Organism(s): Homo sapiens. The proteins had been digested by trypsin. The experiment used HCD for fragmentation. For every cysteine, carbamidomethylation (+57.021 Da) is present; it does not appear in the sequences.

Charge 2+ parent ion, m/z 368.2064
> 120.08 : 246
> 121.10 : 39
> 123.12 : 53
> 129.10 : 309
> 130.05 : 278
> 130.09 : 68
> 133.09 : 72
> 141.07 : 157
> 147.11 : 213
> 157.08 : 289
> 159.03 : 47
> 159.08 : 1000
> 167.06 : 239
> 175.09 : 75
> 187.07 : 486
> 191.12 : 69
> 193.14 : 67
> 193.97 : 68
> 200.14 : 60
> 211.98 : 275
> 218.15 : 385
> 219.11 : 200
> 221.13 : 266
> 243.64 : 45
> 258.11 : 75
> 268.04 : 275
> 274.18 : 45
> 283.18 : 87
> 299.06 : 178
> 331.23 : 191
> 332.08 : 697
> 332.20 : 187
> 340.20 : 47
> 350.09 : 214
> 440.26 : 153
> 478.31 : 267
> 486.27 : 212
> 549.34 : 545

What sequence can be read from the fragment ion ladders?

Charge 2+ and m/z 368.2064 put the neutral mass of the precursor at 734.398 Da.

y ladder as read from the C-terminus, with water plus a proton (19.018) as the base:
y1 147.11: +128.09 = K
y2 218.15: +71.04 = A
y3 331.23: +113.08 = L/I
y4 478.31: +147.08 = F
y5 549.34: +71.03 = A
Last y ion to MH+: 186.07 = a gap that may be W, or A + D, or E + G (this step gives no order)

Here is the b series, read from the N-terminus and starting from a proton (1.007):
b 187.07: +186.06 = a gap that may be W, or A + D, or E + G (this step gives no order)
b 258.11: +71.04 = A

Reading, N- to C-terminus: <gap 186.06>AFLAK (unresolved stretches are given as masses). Mass does not tell L from I, so L stands for either.

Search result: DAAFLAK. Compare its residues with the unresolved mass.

Gap 186.06 -> DA (186.064)
Its calculated mass is 734.396 Da, and the precursor gives 734.398.

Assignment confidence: 90%
Ion assignments: 147.11 -> y1+, 218.15 -> y2+, 331.23 -> y3+, 478.31 -> y4+, 549.34 -> y5+, 187.07 -> b2+, 258.11 -> b3+, 129.10 -> y1-H2O+, 130.09 -> y1-NH3+, 200.14 -> y2-H2O+, 159.08 -> a2+, 191.12 -> int AF-CO, 219.11 -> int AF, 332.20 -> int AFL, 120.08 -> F immonium